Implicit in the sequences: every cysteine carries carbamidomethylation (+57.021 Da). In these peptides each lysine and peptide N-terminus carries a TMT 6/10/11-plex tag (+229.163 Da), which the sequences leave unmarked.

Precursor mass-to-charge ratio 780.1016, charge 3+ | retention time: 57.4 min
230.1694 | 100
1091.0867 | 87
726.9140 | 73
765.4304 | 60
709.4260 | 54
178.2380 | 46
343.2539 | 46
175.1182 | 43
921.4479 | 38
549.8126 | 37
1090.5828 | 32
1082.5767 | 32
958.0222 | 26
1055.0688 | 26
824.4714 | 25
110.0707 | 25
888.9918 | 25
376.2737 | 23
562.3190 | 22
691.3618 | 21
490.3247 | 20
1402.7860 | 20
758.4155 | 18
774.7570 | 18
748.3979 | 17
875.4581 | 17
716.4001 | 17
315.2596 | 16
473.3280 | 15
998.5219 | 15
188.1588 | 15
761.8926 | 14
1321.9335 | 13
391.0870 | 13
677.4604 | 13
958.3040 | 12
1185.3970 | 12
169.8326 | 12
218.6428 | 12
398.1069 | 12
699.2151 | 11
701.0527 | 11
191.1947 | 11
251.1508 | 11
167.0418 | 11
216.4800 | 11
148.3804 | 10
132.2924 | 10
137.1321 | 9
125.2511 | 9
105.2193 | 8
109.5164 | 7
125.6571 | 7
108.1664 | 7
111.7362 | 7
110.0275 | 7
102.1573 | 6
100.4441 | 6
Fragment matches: 175.1182 = y1; 562.3190 = y4; 691.3618 = y5; 921.4479 = y7; 761.8926 = y10^2; 875.4581 = y13^2; 998.5219 = y15^2; 343.2539 = b1; 490.3247 = b2; 709.4260 = b9^2; 824.4714 = b11^2; 888.9918 = b12^2; 315.2596 = a1; 110.0707 = imm H; 230.1694 = whole tag
Interpretation: LFVGGIKEDTEEHHLR
How sure: 0.50
Runners-up: IFVGGIKEDTEEHHLR (confidence 0.50)
These differ only by I and L, which have the same mass.
Measured neutral mass: 2337.283 Da

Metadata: Sample organism: Felis catus. Cleaved with trypsin. Instrument = Orbitrap Fusion Lumos.